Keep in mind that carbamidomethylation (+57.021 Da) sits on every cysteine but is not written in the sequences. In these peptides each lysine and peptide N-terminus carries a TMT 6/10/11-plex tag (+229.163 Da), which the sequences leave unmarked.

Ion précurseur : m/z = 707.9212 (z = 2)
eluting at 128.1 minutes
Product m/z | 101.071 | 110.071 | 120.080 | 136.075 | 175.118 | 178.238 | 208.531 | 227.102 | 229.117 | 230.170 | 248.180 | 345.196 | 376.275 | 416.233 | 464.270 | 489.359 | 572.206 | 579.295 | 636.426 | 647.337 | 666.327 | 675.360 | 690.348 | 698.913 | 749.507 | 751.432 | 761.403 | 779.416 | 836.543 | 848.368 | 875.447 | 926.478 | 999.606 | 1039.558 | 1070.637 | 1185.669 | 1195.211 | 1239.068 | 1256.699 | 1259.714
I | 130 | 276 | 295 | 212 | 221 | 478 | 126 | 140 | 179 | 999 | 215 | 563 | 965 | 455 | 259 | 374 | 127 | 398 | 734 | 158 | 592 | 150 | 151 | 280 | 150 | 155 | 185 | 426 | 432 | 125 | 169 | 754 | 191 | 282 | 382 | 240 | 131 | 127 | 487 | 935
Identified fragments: y1 +K = 376.275, y2 +L = 489.359, y3 +F = 636.426, y4 +I = 749.507, y5 +S = 836.543, y6 +Y = 999.606, y7 +A = 1070.637, b1 +D = 345.196, b2 +A = 416.233, b3 +Y = 579.295, b4 +S = 666.327, b5 +I = 779.416, b6 +F = 926.478, b7 +L = 1039.558, b5-H2O = 761.403, p-H2O++ = 698.913, imm F = 120.080, imm Y = 136.075, tag ion = 230.170
Possible sequences: {"DAYSIFLK": "99%"}
Modified residues: only the fixed ones
Chemical formula: C62[13C]8H109N11[15N]2O17
Theoretical neutral mass: 1413.8273 Da
Precursor mass error: +0.4 ppm
Organism: Felis catus
Residues whose order the peaks leave open: none

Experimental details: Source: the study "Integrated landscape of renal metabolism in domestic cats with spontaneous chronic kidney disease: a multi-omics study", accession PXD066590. The sample is from Felis catus. Sample details: material: kidney medulla. Digest: trypsin. Spectra were acquired on Orbitrap Fusion Lumos.